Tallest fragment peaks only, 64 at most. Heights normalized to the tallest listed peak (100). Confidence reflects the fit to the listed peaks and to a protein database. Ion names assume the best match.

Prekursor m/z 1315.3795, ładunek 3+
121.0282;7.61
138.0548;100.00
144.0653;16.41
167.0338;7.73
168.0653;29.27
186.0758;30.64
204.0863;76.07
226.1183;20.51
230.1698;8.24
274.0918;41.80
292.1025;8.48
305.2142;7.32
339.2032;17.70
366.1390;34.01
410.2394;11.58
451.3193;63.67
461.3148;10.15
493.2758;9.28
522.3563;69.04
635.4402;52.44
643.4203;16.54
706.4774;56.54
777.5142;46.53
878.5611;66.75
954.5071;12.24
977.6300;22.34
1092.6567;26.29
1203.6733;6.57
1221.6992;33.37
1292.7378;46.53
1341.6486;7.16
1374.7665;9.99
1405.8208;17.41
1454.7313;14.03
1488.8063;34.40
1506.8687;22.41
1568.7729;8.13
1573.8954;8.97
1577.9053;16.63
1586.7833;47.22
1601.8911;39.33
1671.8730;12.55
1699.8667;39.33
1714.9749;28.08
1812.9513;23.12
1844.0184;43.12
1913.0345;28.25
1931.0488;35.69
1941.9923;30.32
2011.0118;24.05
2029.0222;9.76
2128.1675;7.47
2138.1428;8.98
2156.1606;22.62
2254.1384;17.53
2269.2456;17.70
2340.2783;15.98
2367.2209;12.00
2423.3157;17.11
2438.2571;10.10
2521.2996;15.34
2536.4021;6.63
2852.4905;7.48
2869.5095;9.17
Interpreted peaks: 522.3563 is y2, 878.5611 is y6, 451.3193 is y1, 706.4774 is y4, 635.4402 is y3, 1586.7833 is b12, 777.5142 is y5, 1292.7378 is y10, 1844.0184 is b15-H3PO4, 1601.8911 is b13-H3PO4, 1699.8667 is b13, 1931.0488 is b16-H3PO4, 1488.8063 is b12-H3PO4, 1221.6992 is y9, 1941.9923 is b15, 1714.9749 is b14-H3PO4, 1092.6567 is y8, 2011.0118 is b16-H2O, 1812.9513 is b14, 2156.1606 is b18-H3PO4, 1506.8687 is y12, 977.6300 is y7, 226.1183 is int(PQ), 339.2032 is int(PQL), 2269.2456 is b19-H3PO4, 2254.1384 is b18, 1405.8208 is y11, 1577.9053 is y13, 643.4203 is b3-H3PO4, 2340.2783 is b20-H3PO4, 2521.2996 is b21-H2O, 1454.7313 is b11-H2O, 1671.8730 is a13, 954.5071 is b5, 2367.2209 is b19, 410.2394 is int(PQLA), 461.3148 is b1, 2438.2571 is b20, 1374.7665 is b11-H3PO4, 2029.0222 is b16, 2869.5095 is b25-H3PO4, 1568.7729 is b12-H2O, 2852.4905 is b24, 305.2142 is whole tag, 1341.6486 is b10-H2O
ID: [+304.2071]-RLS[+79.9663]NVSSSGSINLLESPQLATLAEDVTAALAK[+304.2071]
Match confidence: leaning
Close rivals: [+304.2071]-RLSNVSS[+79.9663]SGSINLLESPQLATLAEDVTAALAK[+304.2071] (doubtful); [+304.2071]-RLSNVSSS[+79.9663]GSINLLESPQLATLAEDVTAALAK[+304.2071] (doubtful); [+304.2071]-RLSNVS[+79.9663]SSGSINLLESPQLATLAEDVTAALAK[+304.2071] (doubtful)
Protein match: Microtubule-associated protein 2 (Map2, P15146); Organism: Rattus norvegicus; Neutral mass: 3943.117 Da

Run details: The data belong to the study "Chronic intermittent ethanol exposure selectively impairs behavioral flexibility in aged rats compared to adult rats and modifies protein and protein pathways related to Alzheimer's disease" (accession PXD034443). The sample under study is from Rattus norvegicus. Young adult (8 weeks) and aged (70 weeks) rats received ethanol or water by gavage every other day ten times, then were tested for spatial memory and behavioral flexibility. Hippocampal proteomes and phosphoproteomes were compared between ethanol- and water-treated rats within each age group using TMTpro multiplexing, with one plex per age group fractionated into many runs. Recorded for this sample: material: hippocampus; time: aged (70 weeks old at start); extract: phosphopeptide enrichment; tmt mix: ethanol gavage and water gavage rats; fraction: 4. Proteolytic enzyme: trypsin. Which instrument? Q Exactive HF.